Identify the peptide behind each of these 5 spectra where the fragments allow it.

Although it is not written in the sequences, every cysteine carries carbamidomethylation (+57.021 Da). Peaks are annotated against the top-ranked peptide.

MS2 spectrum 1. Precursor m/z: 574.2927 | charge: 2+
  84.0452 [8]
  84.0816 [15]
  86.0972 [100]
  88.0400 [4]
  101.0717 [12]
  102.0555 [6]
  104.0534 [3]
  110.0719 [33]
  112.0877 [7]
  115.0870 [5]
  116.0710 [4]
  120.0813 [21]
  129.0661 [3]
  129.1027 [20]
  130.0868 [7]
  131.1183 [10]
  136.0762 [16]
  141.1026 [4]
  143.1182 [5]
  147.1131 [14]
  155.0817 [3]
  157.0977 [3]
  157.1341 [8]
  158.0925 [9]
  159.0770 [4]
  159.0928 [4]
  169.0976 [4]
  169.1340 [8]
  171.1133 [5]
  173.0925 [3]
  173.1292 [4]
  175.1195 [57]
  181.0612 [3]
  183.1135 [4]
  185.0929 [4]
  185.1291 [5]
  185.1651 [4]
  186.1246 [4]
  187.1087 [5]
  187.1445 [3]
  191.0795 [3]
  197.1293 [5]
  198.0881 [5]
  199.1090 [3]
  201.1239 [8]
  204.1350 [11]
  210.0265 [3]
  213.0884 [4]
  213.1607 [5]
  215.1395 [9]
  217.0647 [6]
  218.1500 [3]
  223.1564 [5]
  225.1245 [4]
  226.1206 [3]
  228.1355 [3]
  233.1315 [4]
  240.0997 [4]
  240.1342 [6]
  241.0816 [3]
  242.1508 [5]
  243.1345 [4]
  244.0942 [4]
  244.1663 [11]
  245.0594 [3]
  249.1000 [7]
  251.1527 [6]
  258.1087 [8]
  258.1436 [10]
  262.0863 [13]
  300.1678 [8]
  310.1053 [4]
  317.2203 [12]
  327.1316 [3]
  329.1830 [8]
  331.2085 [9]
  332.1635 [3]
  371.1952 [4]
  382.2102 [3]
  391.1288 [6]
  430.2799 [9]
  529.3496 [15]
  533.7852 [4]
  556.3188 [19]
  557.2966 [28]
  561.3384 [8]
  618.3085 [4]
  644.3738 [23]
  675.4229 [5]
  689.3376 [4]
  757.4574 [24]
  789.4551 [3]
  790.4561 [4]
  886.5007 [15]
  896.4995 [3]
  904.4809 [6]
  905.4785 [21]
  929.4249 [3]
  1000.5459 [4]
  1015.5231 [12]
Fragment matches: [(175.1195, "y1"), (331.2085, "y3"), (430.2799, "y4"), (529.3496, "y5"), (644.3738, "y6"), (757.4574, "y7"), (886.5007, "y8"), (1000.5459, "y9"), (262.0863, "b2"), (391.1288, "b3"), (158.0925, "y1-NH3"), (198.0881, "b2-CH4SO"), (245.0594, "b2-NH3"), (327.1316, "b3-CH4SO"), (371.1952, "internal DVVG"), (84.0452, "imm(E-H2O)"), (86.0972, "imm(L/I)"), (88.0400, "imm(D)"), (102.0555, "imm(E)"), (104.0534, "imm(M)"), (112.0877, "imm(R-NH3)")]
Possible sequences:
#1 M(+15.99)NELDVVGVR (very strong, 99%)
Modified residues: oxidation on M1; Chemical formula: C47H82N14O17S; Precursor error: +0.5 ppm; Explained intensity: 37%; Protein match: BFN domain-containing protein (SRIMR7_35870, A0ABY3ZDI0)

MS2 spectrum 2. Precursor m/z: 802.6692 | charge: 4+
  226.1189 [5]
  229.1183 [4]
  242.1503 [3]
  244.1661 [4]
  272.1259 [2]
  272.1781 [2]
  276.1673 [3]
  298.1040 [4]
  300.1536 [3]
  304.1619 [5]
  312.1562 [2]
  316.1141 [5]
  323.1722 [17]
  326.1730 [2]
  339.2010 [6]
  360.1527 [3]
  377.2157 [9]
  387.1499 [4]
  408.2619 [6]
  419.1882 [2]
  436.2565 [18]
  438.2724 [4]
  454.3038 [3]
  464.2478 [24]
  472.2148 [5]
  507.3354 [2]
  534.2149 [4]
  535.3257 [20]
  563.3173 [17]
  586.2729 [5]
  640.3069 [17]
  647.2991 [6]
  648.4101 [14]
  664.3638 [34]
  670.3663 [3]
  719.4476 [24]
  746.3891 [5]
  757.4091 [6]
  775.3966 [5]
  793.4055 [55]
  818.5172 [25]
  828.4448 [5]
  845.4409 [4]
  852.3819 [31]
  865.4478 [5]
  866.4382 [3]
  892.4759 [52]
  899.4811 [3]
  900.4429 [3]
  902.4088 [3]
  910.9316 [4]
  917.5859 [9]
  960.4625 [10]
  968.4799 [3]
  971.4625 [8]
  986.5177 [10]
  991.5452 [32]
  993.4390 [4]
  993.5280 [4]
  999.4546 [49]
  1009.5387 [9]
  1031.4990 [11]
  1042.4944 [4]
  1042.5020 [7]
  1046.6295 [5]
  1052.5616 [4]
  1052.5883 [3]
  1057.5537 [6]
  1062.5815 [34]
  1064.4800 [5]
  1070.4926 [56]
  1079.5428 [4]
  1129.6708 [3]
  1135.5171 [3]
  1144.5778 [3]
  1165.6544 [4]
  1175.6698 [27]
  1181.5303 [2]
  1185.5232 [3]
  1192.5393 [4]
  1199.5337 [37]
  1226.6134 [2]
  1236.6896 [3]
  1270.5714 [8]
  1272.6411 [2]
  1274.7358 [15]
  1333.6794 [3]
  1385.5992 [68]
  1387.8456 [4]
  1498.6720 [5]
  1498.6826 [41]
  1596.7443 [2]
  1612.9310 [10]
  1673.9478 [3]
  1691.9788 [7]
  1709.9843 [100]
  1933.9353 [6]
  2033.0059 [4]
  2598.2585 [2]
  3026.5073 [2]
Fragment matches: [(276.1673, "y2"), (377.2157, "y3"), (464.2478, "y4"), (563.3173, "y5"), (664.3638, "y6"), (793.4055, "y7"), (892.4759, "y8"), (991.5452, "y9"), (1062.5815, "y10"), (1175.6698, "y11"), (1274.7358, "y12"), (1612.9310, "y15"), (1709.9843, "y16"), (316.1141, "b3"), (472.2148, "b4"), (640.3069, "b6"), (852.3819, "b8"), (999.4546, "b9"), (1070.4926, "b10"), (1199.5337, "b11"), (1270.5714, "b12"), (1385.5992, "b13"), (1498.6826, "b14"), (910.9316, "b17++"), (1933.9353, "b18"), (2033.0059, "b19"), (775.3966, "y7-H2O"), (1691.9788, "y16-H2O"), (298.1040, "b3-H2O"), (1181.5303, "b11-H2O"), (902.4088, "b17-NH3++"), (971.4625, "a9"), (1042.4944, "a10"), (226.1189, "internal PQ"), (229.1183, "internal DL"), (242.1503, "internal QI"), (272.1259, "internal AEA"), (300.1536, "internal ADL"), (323.1722, "internal PPQ"), (326.1730, "internal DLP"), (339.2010, "internal PQI"), (387.1499, "internal AEAD"), (436.2565, "internal LPPQ"), (438.2724, "internal PQIV"), (454.3038, "internal QIVL"), (535.3257, "internal PPQIV"), (648.4101, "internal PPQIVL")]
Possible sequences:
#1 AEDRPAPDFAEADLPPQIVLAVVETVSTTR (very strong, 99%)
Modified residues: none; Chemical formula: C141H227N37O48; Precursor error: +0.6 ppm; Explained intensity: 77%; Protein match: Putative restriction endonuclease domain-containing protein (SRIMR7_20280, A0ABY3Z4K4)

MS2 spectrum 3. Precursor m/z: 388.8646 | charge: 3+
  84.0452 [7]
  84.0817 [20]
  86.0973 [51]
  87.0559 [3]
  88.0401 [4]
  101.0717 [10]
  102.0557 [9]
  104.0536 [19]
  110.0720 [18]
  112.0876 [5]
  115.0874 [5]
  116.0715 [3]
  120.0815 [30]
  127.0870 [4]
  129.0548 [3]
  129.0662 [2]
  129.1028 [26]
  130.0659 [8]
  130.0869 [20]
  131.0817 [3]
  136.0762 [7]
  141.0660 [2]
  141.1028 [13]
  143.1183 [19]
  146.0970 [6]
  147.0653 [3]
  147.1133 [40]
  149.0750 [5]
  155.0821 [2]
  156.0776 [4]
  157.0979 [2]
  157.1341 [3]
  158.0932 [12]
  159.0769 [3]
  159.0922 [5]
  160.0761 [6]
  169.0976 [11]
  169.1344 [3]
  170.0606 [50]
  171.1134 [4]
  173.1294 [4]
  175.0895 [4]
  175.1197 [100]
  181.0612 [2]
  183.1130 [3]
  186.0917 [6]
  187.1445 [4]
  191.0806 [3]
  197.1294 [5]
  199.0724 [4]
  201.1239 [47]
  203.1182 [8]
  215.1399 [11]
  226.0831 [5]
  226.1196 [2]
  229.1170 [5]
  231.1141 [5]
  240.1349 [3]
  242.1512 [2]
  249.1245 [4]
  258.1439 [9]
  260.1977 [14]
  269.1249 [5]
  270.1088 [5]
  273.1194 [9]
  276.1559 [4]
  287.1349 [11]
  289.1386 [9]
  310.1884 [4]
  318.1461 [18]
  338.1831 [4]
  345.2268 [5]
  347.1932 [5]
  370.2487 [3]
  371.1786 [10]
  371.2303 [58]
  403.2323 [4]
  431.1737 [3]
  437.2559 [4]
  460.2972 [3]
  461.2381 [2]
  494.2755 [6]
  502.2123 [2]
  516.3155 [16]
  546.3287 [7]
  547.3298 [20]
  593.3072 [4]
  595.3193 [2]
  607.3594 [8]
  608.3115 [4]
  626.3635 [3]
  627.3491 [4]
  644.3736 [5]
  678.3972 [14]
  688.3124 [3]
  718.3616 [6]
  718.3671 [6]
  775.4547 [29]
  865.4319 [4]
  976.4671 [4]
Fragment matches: [(175.1197, "y1"), (338.1831, "y2"), (437.2559, "y3"), (718.3616, "y6"), (865.4319, "y7"), (171.1134, "b2"), (158.0932, "y1-NH3"), (976.4671, "y8-H2O"), (143.1183, "a2"), (84.0452, "imm(E-H2O)"), (102.0557, "imm(E)"), (110.0720, "imm(H)"), (112.0876, "imm(R-NH3)"), (120.0815, "imm(F)"), (136.0762, "imm(Y)")]
Possible sequences:
#1 AVEFGSHVYR (very strong, 98%)
Modified residues: none; Chemical formula: C53H77N15O15; Precursor error: -0.3 ppm; Explained intensity: 23%; Protein match: HTH-type transcriptional repressor YvoA (yvoA1, A0ABY3YVQ9)

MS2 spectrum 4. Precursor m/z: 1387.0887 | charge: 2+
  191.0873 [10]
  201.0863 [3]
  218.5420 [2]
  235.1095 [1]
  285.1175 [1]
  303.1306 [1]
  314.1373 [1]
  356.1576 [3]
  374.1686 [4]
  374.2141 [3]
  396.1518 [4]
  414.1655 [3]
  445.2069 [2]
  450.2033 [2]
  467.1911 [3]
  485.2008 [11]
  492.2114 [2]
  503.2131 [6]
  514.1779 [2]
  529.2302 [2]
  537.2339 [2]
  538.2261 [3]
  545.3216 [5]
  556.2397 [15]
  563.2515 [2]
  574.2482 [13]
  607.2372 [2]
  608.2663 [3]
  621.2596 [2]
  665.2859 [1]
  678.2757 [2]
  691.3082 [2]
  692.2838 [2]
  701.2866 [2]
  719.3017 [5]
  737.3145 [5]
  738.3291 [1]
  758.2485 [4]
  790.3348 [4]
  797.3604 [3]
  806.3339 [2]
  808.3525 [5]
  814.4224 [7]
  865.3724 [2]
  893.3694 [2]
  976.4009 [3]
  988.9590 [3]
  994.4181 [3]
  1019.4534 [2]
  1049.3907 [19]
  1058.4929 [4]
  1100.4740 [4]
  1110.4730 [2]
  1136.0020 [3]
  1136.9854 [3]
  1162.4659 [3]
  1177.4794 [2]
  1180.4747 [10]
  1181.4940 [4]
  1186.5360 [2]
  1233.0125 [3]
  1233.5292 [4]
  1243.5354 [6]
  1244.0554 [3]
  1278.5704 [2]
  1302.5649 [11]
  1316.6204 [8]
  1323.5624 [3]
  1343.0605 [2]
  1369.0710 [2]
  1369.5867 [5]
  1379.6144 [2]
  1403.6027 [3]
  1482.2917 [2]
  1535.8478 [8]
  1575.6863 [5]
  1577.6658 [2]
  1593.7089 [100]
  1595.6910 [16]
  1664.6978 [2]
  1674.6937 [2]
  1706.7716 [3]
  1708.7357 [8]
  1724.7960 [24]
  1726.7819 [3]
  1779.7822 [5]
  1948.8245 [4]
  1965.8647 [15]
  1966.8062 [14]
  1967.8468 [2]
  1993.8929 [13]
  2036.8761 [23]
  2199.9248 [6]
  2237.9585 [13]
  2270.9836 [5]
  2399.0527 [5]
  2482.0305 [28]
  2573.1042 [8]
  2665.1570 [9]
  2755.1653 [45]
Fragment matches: [(1049.3907, "y10"), (1177.4794, "y11"), (1593.7089, "y14"), (797.3604, "y14++"), (1708.7357, "y15"), (1779.7822, "y16"), (1965.8647, "y18"), (2036.8761, "y19"), (2199.9248, "y20"), (1100.4740, "y20++"), (2270.9836, "y21"), (1136.0020, "y21++"), (2399.0527, "y23"), (1243.5354, "y24++"), (2573.1042, "y25"), (201.0863, "b2"), (503.2131, "b6"), (574.2482, "b7"), (737.3145, "b8"), (808.3525, "b9"), (865.3724, "b10"), (994.4181, "b11"), (1180.4747, "b13"), (1724.7960, "b17"), (1993.8929, "b20"), (2237.9585, "b22"), (2482.0305, "b24"), (1575.6863, "y14-H2O"), (1948.8245, "y18-NH3"), (414.1655, "b5-H2O"), (485.2008, "b6-H2O"), (556.2397, "b7-H2O"), (719.3017, "b8-H2O"), (790.3348, "b9-H2O"), (976.4009, "b11-H2O"), (1162.4659, "b13-H2O"), (1706.7716, "b17-H2O"), (1110.4730, "b22-H2O++"), (1233.0125, "b24-NH3++"), (235.1095, "internal AY"), (303.1306, "internal ASSG"), (514.1779, "internal PGDED"), (545.3216, "internal PYRK")]
Possible sequences:
#1 EASSGAAYAGEADPYRKPGDEDEDTTA (very strong, 99%)
Modified residues: none; Chemical formula: C114H169N31O50; Precursor error: -0.2 ppm; Explained intensity: 63%; Protein match: Ribosome-binding factor A (rbfA, A0ABY3YX33)

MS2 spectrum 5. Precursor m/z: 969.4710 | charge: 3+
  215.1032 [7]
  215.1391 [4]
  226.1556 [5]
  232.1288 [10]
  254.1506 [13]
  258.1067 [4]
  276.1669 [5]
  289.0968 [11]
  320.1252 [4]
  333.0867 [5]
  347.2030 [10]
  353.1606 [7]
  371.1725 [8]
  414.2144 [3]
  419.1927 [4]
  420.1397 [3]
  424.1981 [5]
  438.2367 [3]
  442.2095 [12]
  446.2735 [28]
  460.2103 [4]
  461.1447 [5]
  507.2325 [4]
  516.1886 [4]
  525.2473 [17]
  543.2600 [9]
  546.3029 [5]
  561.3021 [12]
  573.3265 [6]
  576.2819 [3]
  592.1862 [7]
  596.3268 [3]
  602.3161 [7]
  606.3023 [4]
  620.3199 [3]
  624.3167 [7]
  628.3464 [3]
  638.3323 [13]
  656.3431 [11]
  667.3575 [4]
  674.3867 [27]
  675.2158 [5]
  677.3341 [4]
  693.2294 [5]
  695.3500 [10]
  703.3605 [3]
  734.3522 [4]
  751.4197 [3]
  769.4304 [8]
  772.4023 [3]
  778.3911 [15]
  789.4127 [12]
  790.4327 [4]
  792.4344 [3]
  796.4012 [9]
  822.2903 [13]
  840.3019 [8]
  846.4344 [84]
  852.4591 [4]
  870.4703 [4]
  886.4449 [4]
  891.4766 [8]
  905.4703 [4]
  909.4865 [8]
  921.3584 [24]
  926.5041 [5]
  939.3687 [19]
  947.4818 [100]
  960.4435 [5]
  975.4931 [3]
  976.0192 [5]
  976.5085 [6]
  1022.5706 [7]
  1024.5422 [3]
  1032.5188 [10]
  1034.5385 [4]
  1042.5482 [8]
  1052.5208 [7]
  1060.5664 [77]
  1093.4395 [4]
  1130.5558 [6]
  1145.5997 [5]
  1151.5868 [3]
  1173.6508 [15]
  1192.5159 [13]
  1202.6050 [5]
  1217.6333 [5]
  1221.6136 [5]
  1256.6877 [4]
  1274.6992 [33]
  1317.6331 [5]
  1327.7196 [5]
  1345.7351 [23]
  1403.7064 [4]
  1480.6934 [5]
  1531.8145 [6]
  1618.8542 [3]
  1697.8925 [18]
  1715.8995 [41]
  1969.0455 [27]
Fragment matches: [(546.3029, "y6"), (792.4344, "y8"), (1052.5208, "y10"), (1151.5868, "y11"), (628.3464, "y7-NH3"), (905.4703, "y9-H2O")]
Possible sequences:
#1 AVAGEAGVPFYSISGSDFVEMFVGVGASR (weak, 60%)
#2 something unlisted (weak, 40%)

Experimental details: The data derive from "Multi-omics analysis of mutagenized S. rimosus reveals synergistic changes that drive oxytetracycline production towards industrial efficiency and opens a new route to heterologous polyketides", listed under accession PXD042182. Taxon: Streptomyces rimosus subsp. rimosus. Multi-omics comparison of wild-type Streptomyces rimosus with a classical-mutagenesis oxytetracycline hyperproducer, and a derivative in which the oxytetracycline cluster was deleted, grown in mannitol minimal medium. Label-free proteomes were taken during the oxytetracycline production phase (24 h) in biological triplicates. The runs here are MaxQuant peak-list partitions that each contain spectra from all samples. Proteins were proteolysed with trypsin. Measured on Q Exactive HF. The peak lists were processed by MaxQuant, which moves fragments of known charge to their 1+ m/z.